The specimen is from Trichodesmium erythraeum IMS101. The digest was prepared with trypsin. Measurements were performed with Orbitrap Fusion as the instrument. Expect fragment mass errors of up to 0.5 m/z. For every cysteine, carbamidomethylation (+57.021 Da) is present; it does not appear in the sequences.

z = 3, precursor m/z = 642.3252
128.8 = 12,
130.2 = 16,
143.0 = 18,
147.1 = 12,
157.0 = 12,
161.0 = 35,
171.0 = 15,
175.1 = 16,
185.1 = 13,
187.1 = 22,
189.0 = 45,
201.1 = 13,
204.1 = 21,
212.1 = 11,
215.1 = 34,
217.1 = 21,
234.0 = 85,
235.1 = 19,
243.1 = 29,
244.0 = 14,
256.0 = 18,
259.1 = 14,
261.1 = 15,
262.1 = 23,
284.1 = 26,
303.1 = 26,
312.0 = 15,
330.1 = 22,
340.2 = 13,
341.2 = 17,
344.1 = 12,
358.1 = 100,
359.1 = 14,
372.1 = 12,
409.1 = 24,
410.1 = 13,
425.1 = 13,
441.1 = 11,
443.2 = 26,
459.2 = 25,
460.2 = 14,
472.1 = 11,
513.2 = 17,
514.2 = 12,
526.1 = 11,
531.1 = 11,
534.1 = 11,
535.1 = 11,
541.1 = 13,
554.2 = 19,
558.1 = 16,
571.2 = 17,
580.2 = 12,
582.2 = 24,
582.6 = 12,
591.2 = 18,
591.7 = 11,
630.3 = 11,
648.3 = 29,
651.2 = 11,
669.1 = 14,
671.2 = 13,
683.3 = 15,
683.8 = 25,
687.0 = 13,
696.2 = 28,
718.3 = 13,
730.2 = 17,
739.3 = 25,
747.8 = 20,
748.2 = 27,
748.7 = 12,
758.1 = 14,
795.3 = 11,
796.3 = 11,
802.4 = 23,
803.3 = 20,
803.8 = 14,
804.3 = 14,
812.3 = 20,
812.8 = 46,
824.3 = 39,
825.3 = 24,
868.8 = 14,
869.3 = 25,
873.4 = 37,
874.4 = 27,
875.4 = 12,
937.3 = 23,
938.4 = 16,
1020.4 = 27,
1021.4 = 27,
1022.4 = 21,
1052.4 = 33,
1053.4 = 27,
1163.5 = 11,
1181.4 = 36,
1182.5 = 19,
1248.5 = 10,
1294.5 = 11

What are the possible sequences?
STLEEAIEDIKNSHPNK
Match probability: 0.99

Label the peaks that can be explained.
  147.1 y1
  261.1 y2
  358.1 y3
  582.2 y5
  696.2 y6
  824.3 y7
  937.3 y8
  1052.4 y9
  1181.4 y10
  591.2 y10 2+
  1294.5 y11
  648.3 y11 2+
  683.8 y12 2+
  748.2 y13 2+
  812.8 y14 2+
  869.3 y15 2+
  189.0 b2
  873.4 b8
  243.1 y2-H2O
  171.0 b2-H2O
  284.1 b3-H2O
  161.0 a2
  359.1 y3 isotope
  825.3 y7 isotope
  874.4 b8 isotope
  938.4 y8 isotope
  1053.4 y9 isotope
  1182.5 y10 isotope

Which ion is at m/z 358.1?
The signal at m/z 358.1 is annotated y3: the last 3 residues (PNK), charge 1+.

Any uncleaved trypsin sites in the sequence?
The enzyme failed to cut after K11, giving a count of 1.

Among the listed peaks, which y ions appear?
y1, y2, y3, y5, y6, y7, y8, y9, y10, y11, y12, y13, y14 and y15.